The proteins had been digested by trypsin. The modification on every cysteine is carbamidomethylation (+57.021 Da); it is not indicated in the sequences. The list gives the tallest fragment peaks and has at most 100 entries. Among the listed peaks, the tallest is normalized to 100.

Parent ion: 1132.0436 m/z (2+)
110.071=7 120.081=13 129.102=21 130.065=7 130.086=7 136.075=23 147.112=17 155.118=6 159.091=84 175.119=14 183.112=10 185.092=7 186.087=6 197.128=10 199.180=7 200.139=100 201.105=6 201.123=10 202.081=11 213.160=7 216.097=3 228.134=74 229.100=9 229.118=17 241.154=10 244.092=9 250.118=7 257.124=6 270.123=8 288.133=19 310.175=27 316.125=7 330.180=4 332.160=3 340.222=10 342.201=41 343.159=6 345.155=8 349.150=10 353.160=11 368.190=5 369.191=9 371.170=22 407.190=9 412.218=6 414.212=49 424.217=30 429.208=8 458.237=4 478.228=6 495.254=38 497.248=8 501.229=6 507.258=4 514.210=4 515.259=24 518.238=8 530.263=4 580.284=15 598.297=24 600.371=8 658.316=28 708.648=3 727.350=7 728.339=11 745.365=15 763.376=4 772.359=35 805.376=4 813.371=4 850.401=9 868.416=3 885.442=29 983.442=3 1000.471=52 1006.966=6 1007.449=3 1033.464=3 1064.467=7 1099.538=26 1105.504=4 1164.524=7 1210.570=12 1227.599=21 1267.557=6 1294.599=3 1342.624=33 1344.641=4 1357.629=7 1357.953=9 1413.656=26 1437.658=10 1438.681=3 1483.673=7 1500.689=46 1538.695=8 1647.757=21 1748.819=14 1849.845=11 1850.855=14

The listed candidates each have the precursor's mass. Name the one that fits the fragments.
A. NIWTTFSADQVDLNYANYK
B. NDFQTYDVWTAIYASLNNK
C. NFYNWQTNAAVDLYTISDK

Best fit: A

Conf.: highly likely
Annotated peaks:
147.112: y_1
310.175: y_2
424.217: y_3
495.254: y_4
658.316: y_5
772.359: y_6
885.442: y_7
1000.471: y_8
1099.538: y_9
1227.599: y_10
1342.624: y_11
1413.656: y_12
1500.689: y_13
1647.757: y_14
1748.819: y_15
1849.845: y_16
228.134: b_2
414.212: b_3
515.259: b_4
763.376: b_6
850.401: b_7
1164.524: b_10
129.102: y_1-H2O
130.086: y_1-NH3
407.190: y_3-NH3
478.228: y_4-NH3
868.416: y_7-NH3
983.442: y_8-NH3
1210.570: y_10-NH3
1483.673: y_13-NH3
497.248: b_4-H2O
598.297: b_5-H2O
745.365: b_6-H2O
200.139: a_2
186.087: internal AN
201.123: internal DL-CO
216.097: internal DQ-CO
229.118: internal DL
244.092: internal DQ
270.123: internal WT-H2O
288.133: internal WT
343.159: internal DQV
349.150: internal NYA
120.081: imm(F)
136.075: imm(Y)
159.091: imm(W)
1850.855: y_16 iso1